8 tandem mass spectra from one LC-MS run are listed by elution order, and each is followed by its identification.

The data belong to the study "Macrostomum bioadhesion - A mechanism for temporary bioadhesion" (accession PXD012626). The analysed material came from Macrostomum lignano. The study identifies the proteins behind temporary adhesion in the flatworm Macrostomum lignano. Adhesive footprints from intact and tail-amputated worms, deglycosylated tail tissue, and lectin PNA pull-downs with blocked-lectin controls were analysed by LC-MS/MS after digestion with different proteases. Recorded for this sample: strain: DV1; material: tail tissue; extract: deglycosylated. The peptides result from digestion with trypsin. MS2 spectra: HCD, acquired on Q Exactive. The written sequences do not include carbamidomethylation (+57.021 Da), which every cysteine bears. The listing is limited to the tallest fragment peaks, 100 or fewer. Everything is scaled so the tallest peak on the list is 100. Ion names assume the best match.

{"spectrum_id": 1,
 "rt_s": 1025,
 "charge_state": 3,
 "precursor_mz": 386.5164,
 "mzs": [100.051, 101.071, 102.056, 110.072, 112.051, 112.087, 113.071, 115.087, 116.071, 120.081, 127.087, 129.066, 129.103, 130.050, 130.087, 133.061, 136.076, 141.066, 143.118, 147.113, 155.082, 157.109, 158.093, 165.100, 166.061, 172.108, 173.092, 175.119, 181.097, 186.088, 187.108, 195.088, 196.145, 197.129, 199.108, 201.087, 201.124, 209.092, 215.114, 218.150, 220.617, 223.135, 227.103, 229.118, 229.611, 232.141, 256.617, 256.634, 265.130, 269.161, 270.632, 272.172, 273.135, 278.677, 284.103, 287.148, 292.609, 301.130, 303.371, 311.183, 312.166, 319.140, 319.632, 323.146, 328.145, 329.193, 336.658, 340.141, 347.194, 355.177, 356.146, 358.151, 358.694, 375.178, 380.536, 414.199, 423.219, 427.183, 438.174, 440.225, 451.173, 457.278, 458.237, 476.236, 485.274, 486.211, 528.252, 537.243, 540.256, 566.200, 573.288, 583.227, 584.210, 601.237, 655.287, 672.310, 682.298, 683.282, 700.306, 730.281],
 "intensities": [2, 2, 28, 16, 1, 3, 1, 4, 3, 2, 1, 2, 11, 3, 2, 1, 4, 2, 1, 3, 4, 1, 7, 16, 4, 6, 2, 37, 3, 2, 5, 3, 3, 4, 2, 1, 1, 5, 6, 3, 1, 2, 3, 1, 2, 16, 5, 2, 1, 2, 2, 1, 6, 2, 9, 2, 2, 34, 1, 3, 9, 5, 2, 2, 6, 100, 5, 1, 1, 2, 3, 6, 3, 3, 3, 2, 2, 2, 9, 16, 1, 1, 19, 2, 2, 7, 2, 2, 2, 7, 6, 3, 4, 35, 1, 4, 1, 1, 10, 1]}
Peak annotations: imm Q at 101.071, imm E at 102.056, imm H at 110.072, imm R-NH3 at 112.087, int. PG-CO at 127.087, imm Y at 136.076, int. PG at 155.082, y1-H2O at 157.109, y1-NH3 at 158.093, y3^2 at 165.100, y1 at 175.119, int. GQ at 186.088, int. HG at 195.088, int. EP-CO at 199.108, int. VE-CO at 201.124, int. EP-H2O at 209.092, y2-NH3 at 215.114, y4-H2O^2 at 220.617, int. EP at 227.103, int. VE at 229.118, y2 at 232.141, a2 at 273.135, b5-NH3^2 at 292.609, b2 at 301.130, y3-H2O at 311.183, y3-NH3 at 312.166, int. HGQ at 323.146, y3 at 329.193, b3-H2O at 340.141, b3 at 358.151, int. HGQD at 438.174, y4-H2O at 440.225, y4 at 458.237, b4 at 486.211, b5-H2O at 583.227, b5-NH3 at 584.210, b5 at 601.237, a6 at 672.310, b6-H2O at 682.298, b6-NH3 at 683.282, b6 at 700.306
Ranking:
- YHGQDVEPGR (99%)

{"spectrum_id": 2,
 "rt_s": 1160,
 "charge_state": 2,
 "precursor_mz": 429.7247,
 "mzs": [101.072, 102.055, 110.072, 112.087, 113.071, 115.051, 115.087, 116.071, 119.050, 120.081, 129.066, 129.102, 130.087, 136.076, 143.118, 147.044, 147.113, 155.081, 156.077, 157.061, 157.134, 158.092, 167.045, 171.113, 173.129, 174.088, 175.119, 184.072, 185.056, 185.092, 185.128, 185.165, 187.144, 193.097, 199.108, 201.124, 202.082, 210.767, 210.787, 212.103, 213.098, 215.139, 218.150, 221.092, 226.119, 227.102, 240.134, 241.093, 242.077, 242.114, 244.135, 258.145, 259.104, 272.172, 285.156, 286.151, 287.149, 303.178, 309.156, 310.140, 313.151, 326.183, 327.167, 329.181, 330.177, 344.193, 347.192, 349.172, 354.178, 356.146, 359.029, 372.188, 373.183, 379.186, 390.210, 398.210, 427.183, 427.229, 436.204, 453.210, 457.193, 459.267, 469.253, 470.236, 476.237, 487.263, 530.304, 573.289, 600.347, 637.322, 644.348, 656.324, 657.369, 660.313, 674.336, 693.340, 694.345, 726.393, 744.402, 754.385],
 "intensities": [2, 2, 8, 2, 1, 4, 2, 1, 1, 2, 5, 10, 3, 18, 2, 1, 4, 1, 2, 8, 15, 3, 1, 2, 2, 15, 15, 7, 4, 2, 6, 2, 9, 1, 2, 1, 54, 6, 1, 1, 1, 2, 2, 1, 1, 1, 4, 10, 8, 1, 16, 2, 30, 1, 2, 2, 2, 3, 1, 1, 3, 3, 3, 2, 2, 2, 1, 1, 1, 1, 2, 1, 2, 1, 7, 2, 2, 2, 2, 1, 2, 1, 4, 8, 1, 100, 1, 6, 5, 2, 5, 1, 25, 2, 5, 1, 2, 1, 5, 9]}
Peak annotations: int. GA-CO at 101.072, imm R-NH3 at 112.087, int. GA at 129.066, int. GL-CO at 143.118, y1-NH3 at 158.092, int. GL at 171.113, a2 at 174.088, y1 at 175.119, b2-H2O at 184.072, b2-NH3 at 185.056, int. PS at 185.092, b2 at 202.082, int. SGL-H2O at 240.134, b3-H2O at 241.093, b3-NH3 at 242.077, int. PSG at 242.114, y5^2 at 244.135, int. SGL at 258.145, b3 at 259.104, y3-NH3 at 286.151, y3 at 303.178, int. PSGA at 313.151, a4 at 344.193, b4-H2O at 354.178, b4 at 372.188, y4-NH3 at 373.183, y4 at 390.210, y5-H2O at 469.253, y5-NH3 at 470.236, y5 at 487.263, y6 at 600.347, y7 at 657.369, y8-H2O at 726.393, y8 at 744.402
Ranking:
- NSGLPSGAR (99%)

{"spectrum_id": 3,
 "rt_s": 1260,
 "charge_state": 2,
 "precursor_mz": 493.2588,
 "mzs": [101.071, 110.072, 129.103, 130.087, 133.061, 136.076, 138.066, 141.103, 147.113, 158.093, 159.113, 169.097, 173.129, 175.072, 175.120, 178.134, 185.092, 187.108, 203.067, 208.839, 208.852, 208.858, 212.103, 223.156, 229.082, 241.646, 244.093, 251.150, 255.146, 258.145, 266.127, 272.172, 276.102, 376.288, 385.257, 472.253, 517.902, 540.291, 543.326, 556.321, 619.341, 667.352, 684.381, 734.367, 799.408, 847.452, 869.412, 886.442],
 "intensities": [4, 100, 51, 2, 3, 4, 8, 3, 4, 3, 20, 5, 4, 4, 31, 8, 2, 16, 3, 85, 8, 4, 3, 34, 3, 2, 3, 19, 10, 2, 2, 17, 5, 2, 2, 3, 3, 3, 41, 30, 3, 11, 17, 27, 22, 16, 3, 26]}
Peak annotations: imm Q at 101.071, y1-NH3 at 158.093, a2 at 159.113, b2-H2O at 169.097, y1 at 175.120, b2 at 187.108, y2-NH3 at 255.146, y2 at 272.172, y3 at 385.257, y5 at 556.321, y6-NH3 at 667.352, y6 at 684.381, y7 at 799.408, y8-NH3 at 869.412, y8 at 886.442
Ranking:
- VSDQGNLPR (99%)

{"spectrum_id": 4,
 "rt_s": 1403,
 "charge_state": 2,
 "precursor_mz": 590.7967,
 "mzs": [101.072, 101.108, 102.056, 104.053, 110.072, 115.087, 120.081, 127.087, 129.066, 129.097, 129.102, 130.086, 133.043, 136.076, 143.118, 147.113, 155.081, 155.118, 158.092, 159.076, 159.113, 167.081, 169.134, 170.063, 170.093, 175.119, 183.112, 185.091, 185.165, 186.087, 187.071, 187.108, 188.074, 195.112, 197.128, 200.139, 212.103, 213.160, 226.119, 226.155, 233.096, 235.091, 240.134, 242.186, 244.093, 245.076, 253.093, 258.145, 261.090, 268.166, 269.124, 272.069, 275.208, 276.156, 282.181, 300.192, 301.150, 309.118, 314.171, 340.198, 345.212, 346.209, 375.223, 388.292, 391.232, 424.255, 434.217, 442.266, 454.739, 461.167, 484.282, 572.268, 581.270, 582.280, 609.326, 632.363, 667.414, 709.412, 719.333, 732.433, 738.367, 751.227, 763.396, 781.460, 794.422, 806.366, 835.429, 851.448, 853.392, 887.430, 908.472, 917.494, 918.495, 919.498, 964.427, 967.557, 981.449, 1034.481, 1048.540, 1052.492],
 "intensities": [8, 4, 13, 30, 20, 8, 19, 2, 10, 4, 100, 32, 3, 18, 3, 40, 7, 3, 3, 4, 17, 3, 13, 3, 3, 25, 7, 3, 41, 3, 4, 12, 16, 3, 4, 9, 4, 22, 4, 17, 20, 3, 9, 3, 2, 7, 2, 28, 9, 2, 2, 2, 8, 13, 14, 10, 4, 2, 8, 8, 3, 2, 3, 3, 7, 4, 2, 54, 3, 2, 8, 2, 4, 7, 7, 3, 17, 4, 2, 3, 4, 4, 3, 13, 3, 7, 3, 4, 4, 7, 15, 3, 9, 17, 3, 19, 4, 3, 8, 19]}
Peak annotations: imm Q at 101.072, a1 at 101.108, imm E at 102.056, imm F at 120.081, y1-H2O at 129.102, y1-NH3 at 130.086, y1 at 147.113, b2-NH3 at 183.112, b2 at 200.139, y2-H2O at 258.145, y2 at 276.156, y3 at 375.223, b5 at 572.268, precursor-NH3^2 at 582.280, y5 at 609.326, b6 at 719.333, y6 at 738.367, b7 at 806.366, y7 at 853.392, b8-H2O at 887.430, y8-NH3 at 964.427, y8 at 981.449, b9 at 1034.481, y9 at 1052.492
Ranking:
- KAQDEFSVEK (99%)

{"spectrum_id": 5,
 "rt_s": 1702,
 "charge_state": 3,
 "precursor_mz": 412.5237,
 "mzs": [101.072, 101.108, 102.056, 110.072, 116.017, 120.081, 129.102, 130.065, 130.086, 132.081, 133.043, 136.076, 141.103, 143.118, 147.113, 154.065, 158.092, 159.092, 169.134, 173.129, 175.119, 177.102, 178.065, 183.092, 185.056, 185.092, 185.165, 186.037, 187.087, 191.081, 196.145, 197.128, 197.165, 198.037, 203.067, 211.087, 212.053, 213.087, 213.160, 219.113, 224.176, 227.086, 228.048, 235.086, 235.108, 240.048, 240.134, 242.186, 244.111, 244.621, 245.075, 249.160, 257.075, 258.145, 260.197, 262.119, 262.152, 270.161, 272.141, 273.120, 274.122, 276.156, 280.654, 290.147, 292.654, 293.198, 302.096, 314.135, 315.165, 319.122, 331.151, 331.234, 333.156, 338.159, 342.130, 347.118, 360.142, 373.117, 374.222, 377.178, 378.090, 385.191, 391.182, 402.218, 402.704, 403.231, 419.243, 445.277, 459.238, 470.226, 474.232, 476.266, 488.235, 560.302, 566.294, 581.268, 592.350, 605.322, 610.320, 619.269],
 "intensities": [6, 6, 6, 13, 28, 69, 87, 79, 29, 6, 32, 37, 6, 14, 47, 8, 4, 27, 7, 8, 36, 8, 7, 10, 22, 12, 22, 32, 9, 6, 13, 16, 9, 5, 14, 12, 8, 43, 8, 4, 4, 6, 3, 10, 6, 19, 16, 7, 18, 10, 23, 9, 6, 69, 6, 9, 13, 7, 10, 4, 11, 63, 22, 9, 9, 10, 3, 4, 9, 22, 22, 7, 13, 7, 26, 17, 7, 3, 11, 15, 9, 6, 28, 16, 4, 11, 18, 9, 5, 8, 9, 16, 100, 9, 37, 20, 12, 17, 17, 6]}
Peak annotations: a1 at 101.108, imm E at 102.056, y1-H2O at 129.102, y1-NH3 at 130.086, imm C(cam) at 133.043, y1 at 147.113, imm W at 159.092, y3-H2O^2 at 187.087, b2-H2O at 224.176, b2 at 242.186, y4^2 at 244.621, y2-H2O at 258.145, y2 at 276.156, int. PDE at 342.130, int. CPD at 373.117, a3 at 374.222, b3-NH3 at 385.191, y3 at 391.182, b3 at 402.218, y4-H2O at 470.226, y4 at 488.235
Ranking:
- KICWCPDEK (99%)

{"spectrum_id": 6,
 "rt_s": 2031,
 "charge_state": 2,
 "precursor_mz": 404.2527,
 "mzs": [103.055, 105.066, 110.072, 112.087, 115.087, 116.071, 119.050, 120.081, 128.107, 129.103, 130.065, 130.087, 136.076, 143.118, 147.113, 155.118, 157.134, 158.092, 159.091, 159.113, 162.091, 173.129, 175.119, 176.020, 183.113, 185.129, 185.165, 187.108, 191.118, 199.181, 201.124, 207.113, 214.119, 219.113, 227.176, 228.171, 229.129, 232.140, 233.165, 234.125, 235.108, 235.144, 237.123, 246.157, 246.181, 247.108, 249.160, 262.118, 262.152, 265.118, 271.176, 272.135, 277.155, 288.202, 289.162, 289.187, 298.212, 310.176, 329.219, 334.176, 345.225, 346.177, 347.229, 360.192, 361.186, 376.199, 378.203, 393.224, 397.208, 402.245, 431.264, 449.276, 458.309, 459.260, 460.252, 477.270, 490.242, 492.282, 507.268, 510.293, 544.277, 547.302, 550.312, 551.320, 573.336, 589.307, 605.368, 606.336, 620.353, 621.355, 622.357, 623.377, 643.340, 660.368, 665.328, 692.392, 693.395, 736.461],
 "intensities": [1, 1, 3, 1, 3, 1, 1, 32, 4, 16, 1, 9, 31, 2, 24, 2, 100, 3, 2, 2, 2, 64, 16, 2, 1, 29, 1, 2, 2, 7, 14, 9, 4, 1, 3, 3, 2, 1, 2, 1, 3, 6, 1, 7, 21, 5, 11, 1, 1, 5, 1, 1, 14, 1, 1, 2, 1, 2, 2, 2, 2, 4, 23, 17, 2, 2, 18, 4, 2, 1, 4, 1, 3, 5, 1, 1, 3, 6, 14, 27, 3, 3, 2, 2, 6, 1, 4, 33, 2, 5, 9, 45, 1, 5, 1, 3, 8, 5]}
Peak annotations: y1-H2O at 129.103, y1-NH3 at 130.087, imm Y at 136.076, y1 at 147.113, a2 at 157.134, int. TV-CO at 173.129, int. TV-H2O at 183.113, b2 at 185.129, int. LL-CO at 199.181, int. TV at 201.124, int. LL at 227.176, y2-H2O at 228.171, int. YT-CO at 237.123, y2 at 246.181, int. YT-H2O at 247.108, int. LY-CO at 249.160, int. YT at 265.118, int. LY at 277.155, b3 at 298.212, y3-H2O at 329.219, y3 at 347.229, int. LYT-H2O at 360.192, int. LYT at 378.203, int. LYTV at 477.270, y4-H2O at 492.282, y4 at 510.293, y5-H2O at 605.368, y5 at 623.377, y6 at 736.461
Ranking:
- ALLYTVK (99%)

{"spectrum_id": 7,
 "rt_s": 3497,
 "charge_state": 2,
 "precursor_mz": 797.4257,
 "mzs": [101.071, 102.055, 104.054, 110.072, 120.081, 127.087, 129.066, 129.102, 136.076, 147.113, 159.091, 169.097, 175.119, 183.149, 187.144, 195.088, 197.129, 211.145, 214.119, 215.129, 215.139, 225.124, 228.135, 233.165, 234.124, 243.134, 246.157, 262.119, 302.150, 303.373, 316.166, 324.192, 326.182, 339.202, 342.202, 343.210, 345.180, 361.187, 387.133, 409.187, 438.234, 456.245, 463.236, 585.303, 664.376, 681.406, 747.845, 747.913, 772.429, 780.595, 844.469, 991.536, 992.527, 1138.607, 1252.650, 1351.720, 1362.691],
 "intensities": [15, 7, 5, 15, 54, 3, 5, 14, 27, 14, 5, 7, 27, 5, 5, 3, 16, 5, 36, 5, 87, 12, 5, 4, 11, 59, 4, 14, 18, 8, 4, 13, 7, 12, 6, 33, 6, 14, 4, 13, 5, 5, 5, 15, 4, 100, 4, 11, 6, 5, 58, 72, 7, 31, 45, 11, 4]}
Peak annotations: imm Q at 101.071, a1 at 102.055, imm F at 120.081, imm Y at 136.076, int. PA at 169.097, y1 at 175.119, int. PL-CO at 183.149, int. PL at 211.145, int. VN at 214.119, a2 at 215.139, b2-H2O at 225.124, int. NF-CO at 234.124, b2 at 243.134, y2 at 246.157, int. NF at 262.119, b3-H2O at 324.192, y3-NH3 at 326.182, int. PLQ at 339.202, b3 at 342.202, y3 at 343.210, int. VNF at 361.187, int. NFF at 409.187, b4-H2O at 438.234, b4 at 456.245, b5-H2O at 585.303, y6-NH3 at 664.376, y6 at 681.406, y7 at 844.469, y8 at 991.536, y9 at 1138.607, y10 at 1252.650, y11 at 1351.720
Ranking:
- EIVNFFYPLQPAR (99%)

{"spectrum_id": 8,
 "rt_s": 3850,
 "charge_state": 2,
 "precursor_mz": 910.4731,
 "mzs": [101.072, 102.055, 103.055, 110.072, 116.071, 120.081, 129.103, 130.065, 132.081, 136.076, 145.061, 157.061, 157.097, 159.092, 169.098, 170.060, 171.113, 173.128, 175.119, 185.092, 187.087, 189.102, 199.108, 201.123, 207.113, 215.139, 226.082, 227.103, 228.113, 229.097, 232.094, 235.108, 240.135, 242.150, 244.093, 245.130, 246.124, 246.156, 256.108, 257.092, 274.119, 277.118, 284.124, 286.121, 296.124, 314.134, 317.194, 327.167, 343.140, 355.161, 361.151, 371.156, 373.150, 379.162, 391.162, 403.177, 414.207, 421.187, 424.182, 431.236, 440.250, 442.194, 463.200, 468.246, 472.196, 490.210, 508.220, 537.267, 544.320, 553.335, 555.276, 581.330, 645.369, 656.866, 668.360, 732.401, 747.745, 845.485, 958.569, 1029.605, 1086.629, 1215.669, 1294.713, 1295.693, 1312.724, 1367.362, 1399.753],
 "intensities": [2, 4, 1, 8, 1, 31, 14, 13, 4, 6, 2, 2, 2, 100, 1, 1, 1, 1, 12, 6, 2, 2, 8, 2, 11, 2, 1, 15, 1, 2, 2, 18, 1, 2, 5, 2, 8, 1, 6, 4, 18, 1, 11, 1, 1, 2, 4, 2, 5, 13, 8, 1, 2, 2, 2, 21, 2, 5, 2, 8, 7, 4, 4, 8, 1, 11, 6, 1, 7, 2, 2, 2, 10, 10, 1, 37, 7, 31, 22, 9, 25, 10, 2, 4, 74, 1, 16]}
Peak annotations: imm E at 102.055, imm F at 120.081, int. SP-CO at 157.097, imm W at 159.092, int. LS-CO at 173.128, y1 at 175.119, int. SP at 185.092, int. PE-CO at 199.108, int. LS at 201.123, a2 at 207.113, int. TL at 215.139, int. PE at 227.103, b2 at 235.108, int. GAL at 242.150, int. SW-CO at 246.124, y2 at 246.156, int. SW-H2O at 256.108, int. SW at 274.119, int. PEG at 284.124, int. SPE-H2O at 296.124, int. SPE at 314.134, y3 at 317.194, int. SWS-H2O at 343.140, int. PEGA at 355.161, int. SWS at 361.151, int. SPEG at 371.156, b3-H2O at 403.177, y4-NH3 at 414.207, b3 at 421.187, y4 at 431.236, int. PEGAL at 468.246, b4-H2O at 490.210, b4 at 508.220, y5 at 544.320, int. PEGALL at 581.330, y6 at 645.369, y13^2 at 656.866, y7 at 732.401, y8 at 845.485, y9 at 958.569, y10 at 1029.605, y11 at 1086.629, y12 at 1215.669, y13-H2O at 1294.713, y13-NH3 at 1295.693, y13 at 1312.724, y14 at 1399.753
Ranking:
- FSWSPEGALLSTLNAAR (99%)